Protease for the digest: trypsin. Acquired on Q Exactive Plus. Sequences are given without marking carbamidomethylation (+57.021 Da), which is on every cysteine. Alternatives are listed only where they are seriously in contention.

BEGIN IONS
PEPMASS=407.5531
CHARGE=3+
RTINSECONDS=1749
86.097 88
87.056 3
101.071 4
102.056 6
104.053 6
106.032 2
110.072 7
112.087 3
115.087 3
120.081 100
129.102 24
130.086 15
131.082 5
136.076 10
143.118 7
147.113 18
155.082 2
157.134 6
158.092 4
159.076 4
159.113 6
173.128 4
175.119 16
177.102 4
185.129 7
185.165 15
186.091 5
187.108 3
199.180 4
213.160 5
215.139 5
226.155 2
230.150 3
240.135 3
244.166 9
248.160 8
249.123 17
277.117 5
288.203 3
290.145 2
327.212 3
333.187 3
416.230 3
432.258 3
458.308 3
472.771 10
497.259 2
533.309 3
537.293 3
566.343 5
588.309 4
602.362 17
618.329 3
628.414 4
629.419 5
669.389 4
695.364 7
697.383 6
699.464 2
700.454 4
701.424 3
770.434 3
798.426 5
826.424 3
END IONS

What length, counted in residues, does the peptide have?
11 residues.

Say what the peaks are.
86.097 imm L/I
102.056 imm E
104.053 imm M
112.087 imm R-NH3
120.081 imm F
129.102 y1-H2O
130.086 y1-NH3
147.113 y1
230.150 y2-H2O
240.135 internal PAA
248.160 y2
249.123 a2
277.117 b2
327.212 internal LGR
416.230 y8 2+
472.771 y9 2+
537.293 y10 2+
618.329 y6

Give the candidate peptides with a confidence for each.
FELGRPAAMTK
Confidence: 0.99

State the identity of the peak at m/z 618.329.
The peak at m/z 618.329 belongs to y6, i.e. the last 6 residues (PAAMTK), charge 1+.